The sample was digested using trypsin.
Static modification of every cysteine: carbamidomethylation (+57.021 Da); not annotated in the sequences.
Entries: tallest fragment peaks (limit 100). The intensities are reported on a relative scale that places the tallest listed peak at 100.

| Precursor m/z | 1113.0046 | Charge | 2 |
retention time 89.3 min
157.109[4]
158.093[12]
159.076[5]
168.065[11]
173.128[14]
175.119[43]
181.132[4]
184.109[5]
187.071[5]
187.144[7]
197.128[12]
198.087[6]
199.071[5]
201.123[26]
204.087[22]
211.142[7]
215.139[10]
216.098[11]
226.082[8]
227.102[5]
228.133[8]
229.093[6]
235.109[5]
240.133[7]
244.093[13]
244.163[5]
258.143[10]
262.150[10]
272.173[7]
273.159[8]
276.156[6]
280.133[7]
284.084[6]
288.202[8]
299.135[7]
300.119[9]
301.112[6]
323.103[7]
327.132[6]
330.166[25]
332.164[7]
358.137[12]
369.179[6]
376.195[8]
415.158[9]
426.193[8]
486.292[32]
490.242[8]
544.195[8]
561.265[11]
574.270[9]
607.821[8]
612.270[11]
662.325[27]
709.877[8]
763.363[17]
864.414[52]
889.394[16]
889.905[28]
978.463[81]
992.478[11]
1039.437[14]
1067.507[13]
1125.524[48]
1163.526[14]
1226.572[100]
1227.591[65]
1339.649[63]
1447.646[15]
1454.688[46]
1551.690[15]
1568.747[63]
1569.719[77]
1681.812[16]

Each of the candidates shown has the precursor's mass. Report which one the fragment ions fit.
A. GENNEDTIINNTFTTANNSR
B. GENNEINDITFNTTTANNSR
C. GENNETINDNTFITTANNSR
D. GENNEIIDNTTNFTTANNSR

It's B: GENNEINDITFNTTTANNSR.

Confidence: 99%
What each peak is:
y1-H2O	157.109
y1-NH3	158.093
a2	159.076
y1	175.119
b2	187.071
IT-CO internal	187.144
IT-H2O internal	197.128
NT-H2O internal	198.087
IT internal	215.139
NT internal	216.098
EN-H2O internal	226.082
IN internal	228.133
NN internal	229.093
EN internal	244.093
y2	262.150
b3-NH3	284.084
b3	301.112
DIT internal	330.166
ENN internal	358.137
y3	376.195
b4	415.158
y4	490.242
b5	544.195
y5	561.265
y6	662.325
y7	763.363
y8	864.414
y9	978.463
y10	1125.524
y11	1226.572
y12	1339.649
y13	1454.688
y14-NH3	1551.690
y14	1568.747
y15	1681.812